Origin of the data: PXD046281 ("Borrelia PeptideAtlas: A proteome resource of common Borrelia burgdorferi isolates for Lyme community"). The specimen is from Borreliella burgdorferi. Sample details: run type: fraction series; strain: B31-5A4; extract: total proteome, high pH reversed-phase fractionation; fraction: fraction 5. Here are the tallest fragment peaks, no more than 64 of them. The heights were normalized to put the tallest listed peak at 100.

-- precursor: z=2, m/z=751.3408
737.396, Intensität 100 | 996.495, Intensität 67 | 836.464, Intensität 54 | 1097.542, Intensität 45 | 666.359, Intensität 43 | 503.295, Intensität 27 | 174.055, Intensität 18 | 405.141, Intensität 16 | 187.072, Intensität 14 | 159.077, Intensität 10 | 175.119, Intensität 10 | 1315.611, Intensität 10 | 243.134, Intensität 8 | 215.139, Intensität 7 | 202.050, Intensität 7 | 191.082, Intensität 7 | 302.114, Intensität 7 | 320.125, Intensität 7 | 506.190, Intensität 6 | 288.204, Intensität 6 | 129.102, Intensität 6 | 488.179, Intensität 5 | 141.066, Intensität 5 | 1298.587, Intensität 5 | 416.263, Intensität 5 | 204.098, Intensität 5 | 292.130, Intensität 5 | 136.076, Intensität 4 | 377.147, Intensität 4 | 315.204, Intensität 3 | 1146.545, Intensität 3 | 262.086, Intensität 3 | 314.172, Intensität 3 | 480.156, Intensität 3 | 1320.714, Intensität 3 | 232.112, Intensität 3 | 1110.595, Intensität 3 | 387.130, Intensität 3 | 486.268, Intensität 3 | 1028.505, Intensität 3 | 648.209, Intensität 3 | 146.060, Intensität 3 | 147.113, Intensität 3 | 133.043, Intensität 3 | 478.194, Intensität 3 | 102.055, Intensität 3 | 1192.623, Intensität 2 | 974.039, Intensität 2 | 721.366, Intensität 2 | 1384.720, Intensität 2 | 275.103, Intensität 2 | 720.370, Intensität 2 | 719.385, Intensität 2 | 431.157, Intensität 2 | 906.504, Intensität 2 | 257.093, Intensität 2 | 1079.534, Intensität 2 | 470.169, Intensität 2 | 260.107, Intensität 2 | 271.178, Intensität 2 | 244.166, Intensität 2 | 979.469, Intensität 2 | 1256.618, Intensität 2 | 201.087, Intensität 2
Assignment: unknown
Measured neutral mass: 1500.667 Da